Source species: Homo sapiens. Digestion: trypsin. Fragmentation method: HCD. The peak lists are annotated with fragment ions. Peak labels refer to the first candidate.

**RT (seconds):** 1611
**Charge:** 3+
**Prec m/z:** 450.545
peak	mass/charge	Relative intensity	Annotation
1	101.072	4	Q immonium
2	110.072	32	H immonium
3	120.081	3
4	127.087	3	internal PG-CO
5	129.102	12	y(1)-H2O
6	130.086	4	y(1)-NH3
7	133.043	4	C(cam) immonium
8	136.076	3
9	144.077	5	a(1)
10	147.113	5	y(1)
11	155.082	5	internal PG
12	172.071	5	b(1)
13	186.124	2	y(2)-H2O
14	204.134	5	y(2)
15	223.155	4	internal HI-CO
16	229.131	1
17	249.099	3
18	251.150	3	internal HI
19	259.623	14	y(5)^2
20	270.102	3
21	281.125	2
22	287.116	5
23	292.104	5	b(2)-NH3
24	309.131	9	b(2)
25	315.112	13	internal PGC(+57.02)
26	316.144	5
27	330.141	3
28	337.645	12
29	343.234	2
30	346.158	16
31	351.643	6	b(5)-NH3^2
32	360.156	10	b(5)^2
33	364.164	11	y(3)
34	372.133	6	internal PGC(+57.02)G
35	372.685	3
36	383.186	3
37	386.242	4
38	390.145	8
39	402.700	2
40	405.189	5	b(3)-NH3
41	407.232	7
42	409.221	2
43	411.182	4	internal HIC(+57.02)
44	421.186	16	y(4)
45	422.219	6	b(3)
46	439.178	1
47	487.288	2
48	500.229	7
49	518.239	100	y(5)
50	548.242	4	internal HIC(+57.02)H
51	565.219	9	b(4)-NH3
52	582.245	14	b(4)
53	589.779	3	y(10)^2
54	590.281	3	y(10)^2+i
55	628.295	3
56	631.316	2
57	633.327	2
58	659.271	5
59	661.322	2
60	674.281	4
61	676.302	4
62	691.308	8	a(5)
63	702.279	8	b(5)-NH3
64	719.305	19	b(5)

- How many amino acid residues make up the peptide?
  Its length is 11 residues.

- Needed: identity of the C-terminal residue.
  Lysine (K)

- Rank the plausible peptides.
  (+43.01)-QHIC(+57.02)HIPGC(+57.02)GK (0.99)

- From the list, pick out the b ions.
  b1, b2, b3, b4 and b5.

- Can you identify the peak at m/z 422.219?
  m/z 422.219 is b(3): the first 3 residues (QHI), charge 1+.

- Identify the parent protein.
  Transcription factor Sp3 (SP3, Q02447), residues 620 to 630.

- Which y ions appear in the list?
  y1, y2, y3, y4, y5 and y10.